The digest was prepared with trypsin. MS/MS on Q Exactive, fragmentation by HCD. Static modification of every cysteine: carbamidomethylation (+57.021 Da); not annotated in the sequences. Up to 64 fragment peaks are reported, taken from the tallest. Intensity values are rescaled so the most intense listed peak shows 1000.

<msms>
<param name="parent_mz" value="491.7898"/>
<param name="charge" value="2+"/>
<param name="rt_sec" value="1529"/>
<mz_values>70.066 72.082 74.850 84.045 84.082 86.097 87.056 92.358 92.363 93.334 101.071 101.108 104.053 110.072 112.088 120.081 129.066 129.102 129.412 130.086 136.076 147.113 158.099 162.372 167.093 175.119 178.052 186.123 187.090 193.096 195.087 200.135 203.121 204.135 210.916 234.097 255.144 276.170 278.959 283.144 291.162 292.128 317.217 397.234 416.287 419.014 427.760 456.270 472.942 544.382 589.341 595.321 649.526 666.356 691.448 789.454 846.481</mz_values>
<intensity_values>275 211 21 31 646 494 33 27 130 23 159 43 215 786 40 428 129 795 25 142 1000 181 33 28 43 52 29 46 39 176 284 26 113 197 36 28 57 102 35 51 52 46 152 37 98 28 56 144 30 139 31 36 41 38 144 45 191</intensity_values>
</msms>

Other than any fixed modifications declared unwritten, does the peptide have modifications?
No.

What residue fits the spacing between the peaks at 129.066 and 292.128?
The gap amounts to 163.062; the matching residue is tyrosine (Y) at residue mass 163.063.

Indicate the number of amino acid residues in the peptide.
It contains 9 residues.

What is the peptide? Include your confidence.
AGYFKVLGK
Assignment confidence: very high, 99%

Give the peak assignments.
72.082	immonium V
84.082	immonium K-NH3
86.097	immonium L/I
101.071	a2
101.108	immonium K
120.081	immonium F
129.066	b2
129.102	y1-H2O
130.086	y1-NH3
136.076	immonium Y
147.113	y1
186.123	y2-H2O
200.135	y4-NH3++
204.135	y2
276.170	internal FK
292.128	b3
317.217	y3
416.287	y4
427.760	y7++
456.270	y8++
544.382	y5
666.356	b6
691.448	y6

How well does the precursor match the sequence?
The calculated m/z is 491.7897, so the error is +0.3 ppm.

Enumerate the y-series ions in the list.
y1, y2, y3, y4, y5, y6, y7 and y8.

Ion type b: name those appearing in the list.
b2, b3 and b6.

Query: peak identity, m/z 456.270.
m/z 456.270 is assigned as y8++, that is, the last 8 residues (GYFKVLGK), charge 2+.